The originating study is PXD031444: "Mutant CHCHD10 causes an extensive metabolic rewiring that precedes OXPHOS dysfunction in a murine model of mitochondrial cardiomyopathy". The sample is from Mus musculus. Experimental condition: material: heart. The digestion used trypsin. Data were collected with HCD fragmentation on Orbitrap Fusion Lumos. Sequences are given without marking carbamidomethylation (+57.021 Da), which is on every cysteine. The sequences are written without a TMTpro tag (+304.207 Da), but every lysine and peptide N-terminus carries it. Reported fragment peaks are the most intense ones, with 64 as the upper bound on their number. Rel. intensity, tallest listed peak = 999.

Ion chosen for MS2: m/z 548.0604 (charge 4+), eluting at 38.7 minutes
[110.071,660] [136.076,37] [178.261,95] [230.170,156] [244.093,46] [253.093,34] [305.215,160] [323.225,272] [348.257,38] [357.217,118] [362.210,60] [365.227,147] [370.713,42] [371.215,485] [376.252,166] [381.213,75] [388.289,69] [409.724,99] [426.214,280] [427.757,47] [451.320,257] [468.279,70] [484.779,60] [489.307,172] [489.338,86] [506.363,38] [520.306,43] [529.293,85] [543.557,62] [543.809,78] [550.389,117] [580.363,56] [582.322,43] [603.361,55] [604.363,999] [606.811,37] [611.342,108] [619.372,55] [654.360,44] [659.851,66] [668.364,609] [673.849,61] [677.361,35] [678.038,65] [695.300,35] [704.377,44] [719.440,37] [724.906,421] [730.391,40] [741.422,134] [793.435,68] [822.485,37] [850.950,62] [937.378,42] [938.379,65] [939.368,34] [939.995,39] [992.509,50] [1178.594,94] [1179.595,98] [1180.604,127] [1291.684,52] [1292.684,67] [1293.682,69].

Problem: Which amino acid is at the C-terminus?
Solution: K = lysine.

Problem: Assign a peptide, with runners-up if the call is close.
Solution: AIDHLNEDQLREK
P(correct): 99%

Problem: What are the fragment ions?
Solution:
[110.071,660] [Imm-H] [136.076,37] [n/a] [178.261,95] [n/a] [230.170,156] [n/a] [244.093,46] [internal NE] [253.093,34] [internal DH] [305.215,160] [intact tag] [323.225,272] [n/a] [348.257,38] [a1] [357.217,118] [n/a] [362.210,60] [b4-H2O²⁺] [365.227,147] [n/a] [370.713,42] [n/a] [371.215,485] [b4²⁺] [376.252,166] [b1] [381.213,75] [n/a] [388.289,69] [n/a] [409.724,99] [n/a] [426.214,280] [n/a] [427.757,47] [b5²⁺] [451.320,257] [y1] [468.279,70] [n/a] [484.779,60] [b6²⁺] [489.307,172] [y5²⁺] [489.338,86] [b2] [506.363,38] [n/a] [520.306,43] [n/a] [529.293,85] [y10³⁺] [543.557,62] [p-H2O⁴⁺] [543.809,78] [p-NH3⁴⁺] [550.389,117] [n/a] [580.363,56] [y2] [582.322,43] [n/a] [603.361,55] [n/a] [604.363,999] [b3] [606.811,37] [b8²⁺] [611.342,108] [y7²⁺] [619.372,55] [n/a] [654.360,44] [n/a] [659.851,66] [y8-NH3²⁺] [668.364,609] [y8²⁺] [673.849,61] [n/a] [677.361,35] [n/a] [678.038,65] [n/a] [695.300,35] [n/a] [704.377,44] [n/a] [719.440,37] [y3-NH3] [724.906,421] [y9²⁺] [730.391,40] [n/a] [741.422,134] [b4] [793.435,68] [y10²⁺] [822.485,37] [n/a] [850.950,62] [y11²⁺] [937.378,42] [n/a] [938.379,65] [n/a] [939.368,34] [n/a] [939.995,39] [n/a] [992.509,50] [n/a] [1178.594,94] [n/a] [1179.595,98] [n/a] [1180.604,127] [n/a] [1291.684,52] [n/a] [1292.684,67] [n/a] [1293.682,69] [n/a].

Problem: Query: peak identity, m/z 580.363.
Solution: m/z 580.363, ion y2, the last 2 residues (EK), charge 1+.

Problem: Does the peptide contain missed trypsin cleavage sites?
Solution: Missed sites: 1, after R11.

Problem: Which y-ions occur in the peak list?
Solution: y1, y2, y5, y7, y8, y9, y10 and y11.